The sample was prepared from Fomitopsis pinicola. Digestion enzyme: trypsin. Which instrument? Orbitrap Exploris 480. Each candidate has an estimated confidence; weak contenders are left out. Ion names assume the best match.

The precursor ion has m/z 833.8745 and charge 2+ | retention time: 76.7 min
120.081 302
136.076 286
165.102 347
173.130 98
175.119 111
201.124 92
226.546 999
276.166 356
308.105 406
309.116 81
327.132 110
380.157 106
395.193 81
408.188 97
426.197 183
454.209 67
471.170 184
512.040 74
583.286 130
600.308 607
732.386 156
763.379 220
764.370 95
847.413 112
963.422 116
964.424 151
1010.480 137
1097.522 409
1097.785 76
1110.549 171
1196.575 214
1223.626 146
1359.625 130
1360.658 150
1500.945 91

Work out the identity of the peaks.
* 175.119 = y1 +R
* 276.166 = y2 +T
* 732.386 = y6
* 847.413 = y7 +D
* 1010.480 = y8 +Y
* 1097.522 = y9 +S
* 1196.575 = y10 +V
* 1359.625 = y11 +Y
* 308.105 = b2 +FC[Carbamidomethyl]
* 471.170 = b3 +Y
* 120.081 = Imm-F
* 136.076 = Imm-Y

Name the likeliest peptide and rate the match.
FC[Carbamidomethyl]YVSYDLDLDTR
Match probability: 0.99
Close rivals: n/a

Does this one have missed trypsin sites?
The peptide contains none.

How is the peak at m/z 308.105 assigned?
m/z 308.105 is due to b2, that is, the first 2 residues (FC), charge 1+.

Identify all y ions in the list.
y1, y2, y6, y7, y8, y9, y10 and y11.